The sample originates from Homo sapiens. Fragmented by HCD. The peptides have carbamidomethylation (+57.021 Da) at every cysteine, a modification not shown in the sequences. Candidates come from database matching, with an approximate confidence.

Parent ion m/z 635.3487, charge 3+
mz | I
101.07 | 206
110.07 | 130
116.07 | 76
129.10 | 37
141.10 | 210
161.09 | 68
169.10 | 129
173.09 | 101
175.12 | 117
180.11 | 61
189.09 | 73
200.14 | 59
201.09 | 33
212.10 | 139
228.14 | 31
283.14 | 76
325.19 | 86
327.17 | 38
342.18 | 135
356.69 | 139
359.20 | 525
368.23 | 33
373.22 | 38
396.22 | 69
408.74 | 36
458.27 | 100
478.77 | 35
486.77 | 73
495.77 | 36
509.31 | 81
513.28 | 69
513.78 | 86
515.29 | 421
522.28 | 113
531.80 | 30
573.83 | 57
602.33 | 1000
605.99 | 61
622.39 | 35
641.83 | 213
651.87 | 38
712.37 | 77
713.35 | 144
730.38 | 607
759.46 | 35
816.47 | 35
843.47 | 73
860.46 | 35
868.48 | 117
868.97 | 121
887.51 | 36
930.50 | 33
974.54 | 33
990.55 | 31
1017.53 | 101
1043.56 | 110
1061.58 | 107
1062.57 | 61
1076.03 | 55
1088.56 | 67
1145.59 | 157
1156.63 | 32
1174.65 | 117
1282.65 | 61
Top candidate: [Carbamyl]-PKSLIYAASSLQSGVPSR, 90%
Chemical formula: C83H138N24O27
Calculated monoisotopic mass: 1903.0163 Da
Precursor error: +4.2 ppm
Intensity explained: 62%
Bond coverage: 11 of 17
From protein: Immunoglobulin kappa variable 1D-16 (IGKV1D-16, P01601)
Location: 66-83
Organism: Homo sapiens
Neutral mass: 1903.024 Da
Fragment ions: y6 (602.33), y7 (730.38), y3 (359.20), y5 (515.29), immonium Q (101.07), y7-NH3 (713.35), y7-H2O^2 (356.69), y3-NH3 (342.18), y1 (175.12), b11 (1174.65), b10-H2O^2 (522.28), b10-H2O (1043.56), b10 (1061.58), y10 (1017.53), y4 (458.27), y7-H2O (712.37), y8 (843.47), y11 (1088.56), y3^2 (180.11), b12^2 (651.87), b6^2 (373.22), b7^2 (408.74), b8 (887.51), b9-H2O^2 (478.77), b7 (816.47), b9 (974.54), y9 (930.50), b11-H2O (1156.63)